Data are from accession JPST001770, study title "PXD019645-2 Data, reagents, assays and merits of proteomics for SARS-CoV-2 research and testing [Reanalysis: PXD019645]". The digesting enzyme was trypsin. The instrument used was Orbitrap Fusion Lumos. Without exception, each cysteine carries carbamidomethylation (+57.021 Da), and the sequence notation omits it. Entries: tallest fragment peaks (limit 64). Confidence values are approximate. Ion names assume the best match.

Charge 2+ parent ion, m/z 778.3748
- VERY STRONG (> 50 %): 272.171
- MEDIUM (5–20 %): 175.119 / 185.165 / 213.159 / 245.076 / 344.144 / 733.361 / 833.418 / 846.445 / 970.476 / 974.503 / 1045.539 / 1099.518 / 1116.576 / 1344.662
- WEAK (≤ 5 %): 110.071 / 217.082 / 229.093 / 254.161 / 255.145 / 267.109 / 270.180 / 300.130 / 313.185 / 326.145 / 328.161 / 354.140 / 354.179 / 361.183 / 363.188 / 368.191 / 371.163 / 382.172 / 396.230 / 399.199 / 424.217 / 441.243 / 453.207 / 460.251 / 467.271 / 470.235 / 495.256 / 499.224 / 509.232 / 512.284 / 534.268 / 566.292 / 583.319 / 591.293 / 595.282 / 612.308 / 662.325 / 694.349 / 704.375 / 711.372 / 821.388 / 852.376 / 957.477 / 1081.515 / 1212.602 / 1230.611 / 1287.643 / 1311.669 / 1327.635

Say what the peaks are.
{"175.119": "y1", "361.183": "y3", "460.251": "y4", "591.293": "y5", "704.375": "y6", "833.418": "y7", "970.476": "y8", "1099.518": "y9", "1212.602": "y10", "1311.669": "y11", "245.076": "b2", "344.144": "b3", "852.376": "b7", "1081.515": "y9-H2O", "217.082": "a2", "509.232": "int(LEHE)", "110.071": "immonium H"}

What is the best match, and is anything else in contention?
1. DEVLEHELMVADR (confident, 99%)

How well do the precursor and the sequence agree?
We calculate m/z 778.3747, so the error is +0.2 ppm.